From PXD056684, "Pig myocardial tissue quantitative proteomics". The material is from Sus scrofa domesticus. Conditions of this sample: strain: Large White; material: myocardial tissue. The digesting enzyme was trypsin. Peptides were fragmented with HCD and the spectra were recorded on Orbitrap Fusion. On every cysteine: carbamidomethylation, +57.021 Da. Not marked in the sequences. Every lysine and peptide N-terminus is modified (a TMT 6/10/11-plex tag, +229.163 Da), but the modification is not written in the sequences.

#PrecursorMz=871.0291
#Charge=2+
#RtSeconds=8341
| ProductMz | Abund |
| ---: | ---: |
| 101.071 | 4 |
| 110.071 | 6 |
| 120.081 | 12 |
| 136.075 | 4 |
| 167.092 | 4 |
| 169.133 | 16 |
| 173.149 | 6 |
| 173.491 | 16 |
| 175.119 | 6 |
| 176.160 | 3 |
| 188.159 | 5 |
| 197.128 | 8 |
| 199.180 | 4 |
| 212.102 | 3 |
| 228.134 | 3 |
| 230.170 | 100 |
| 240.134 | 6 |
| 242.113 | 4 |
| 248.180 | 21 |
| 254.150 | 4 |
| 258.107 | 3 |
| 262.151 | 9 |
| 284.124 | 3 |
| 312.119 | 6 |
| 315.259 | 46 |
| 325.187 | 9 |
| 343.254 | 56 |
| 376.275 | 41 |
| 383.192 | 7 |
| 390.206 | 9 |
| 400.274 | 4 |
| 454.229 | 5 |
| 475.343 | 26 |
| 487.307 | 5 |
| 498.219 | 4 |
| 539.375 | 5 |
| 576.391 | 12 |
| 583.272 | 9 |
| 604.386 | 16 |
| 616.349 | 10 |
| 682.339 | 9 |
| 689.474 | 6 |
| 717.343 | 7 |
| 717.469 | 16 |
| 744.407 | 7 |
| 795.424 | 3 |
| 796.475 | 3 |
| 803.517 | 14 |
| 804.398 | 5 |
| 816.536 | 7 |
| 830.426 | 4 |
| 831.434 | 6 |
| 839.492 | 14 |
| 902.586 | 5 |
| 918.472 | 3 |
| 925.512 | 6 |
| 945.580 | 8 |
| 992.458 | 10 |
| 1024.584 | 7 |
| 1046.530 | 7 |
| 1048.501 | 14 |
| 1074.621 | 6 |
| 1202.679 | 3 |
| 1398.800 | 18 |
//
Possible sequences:
1) IPVQEEVIEVK, almost certain
Monoisotopic mass: 1740.0439 Da
Share of listed intensity explained: 57%
Cleavages seen: 9 of 10
Protein: Titin (A0A480SN35)
Position in protein: 4689-4699
Species: Sus scrofa
Neutral mass: 1740.044 Da
Order taken from the database: P2-V3
Labelled peaks:
- Imm-Q, 101.071
- cleaved tag, 230.170
- a_1, 315.259
- int PVQ, 325.187
- b_1, 343.254
- y_1, 376.275
- int PVQE, 454.229
- y_2, 475.343
- b_3, 539.375
- int PVQEE, 583.272
- y_3, 604.386
- int PVQEEV, 682.339
- y_4, 717.469
- b_5, 796.475
- y_5, 816.536
- b_6, 925.512
- y_6, 945.580
- b_7, 1024.584
- y_7, 1074.621
- y_8, 1202.679
- y_10, 1398.800